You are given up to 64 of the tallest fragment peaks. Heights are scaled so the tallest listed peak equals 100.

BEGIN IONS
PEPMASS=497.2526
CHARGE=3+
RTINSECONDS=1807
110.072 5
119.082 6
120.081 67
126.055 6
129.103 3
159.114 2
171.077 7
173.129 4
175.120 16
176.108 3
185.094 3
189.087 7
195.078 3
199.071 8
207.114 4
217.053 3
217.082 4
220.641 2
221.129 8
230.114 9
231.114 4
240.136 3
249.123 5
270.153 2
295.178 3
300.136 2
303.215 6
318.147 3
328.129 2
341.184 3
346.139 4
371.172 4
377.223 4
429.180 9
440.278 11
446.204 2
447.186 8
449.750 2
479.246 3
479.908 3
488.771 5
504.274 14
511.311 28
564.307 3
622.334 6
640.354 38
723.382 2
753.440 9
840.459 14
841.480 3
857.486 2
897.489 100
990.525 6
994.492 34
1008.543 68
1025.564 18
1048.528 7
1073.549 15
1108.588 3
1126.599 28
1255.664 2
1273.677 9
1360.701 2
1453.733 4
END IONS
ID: ESFTQGSIEAHKR
Certainty: almost certain, 99%
Not ruled out: -
Modifications: none | Monoisotopic mass: 1488.7321 Da | Mass error: +2.6 ppm | Source protein: Dipeptidyl peptidase 3 (DPP3, Q9NY33) | Residues: 283-295 | Order taken from the database: T4-Q5, G6-S7
What each peak is: 175.120 (y1); 303.215 (y2); 440.278 (y3); 220.641 (y3++); 511.311 (y4); 640.354 (y5); 753.440 (y6); 377.223 (y6++); 897.489 (y8); 1126.599 (y10); 1273.677 (y11); 1360.701 (y12); 217.082 (b2); 504.274 (y9-H2O++); 1108.588 (y10-H2O); 1255.664 (y11-H2O); 199.071 (b2-H2O); 346.139 (b3-H2O); 447.186 (b4-H2O); 189.087 (a2); 221.129 (int. FT-CO); 230.114 (int. TQ); 231.114 (int. FT-H2O); 249.123 (int. FT); 110.072 (imm(H)); 120.081 (imm(F))

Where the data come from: Species sampled: Homo sapiens. Sample details: extract: MHC class I immunoprecipitated peptides. These peptides were analyzed without prior protease digestion. MS instrument: orbitrap.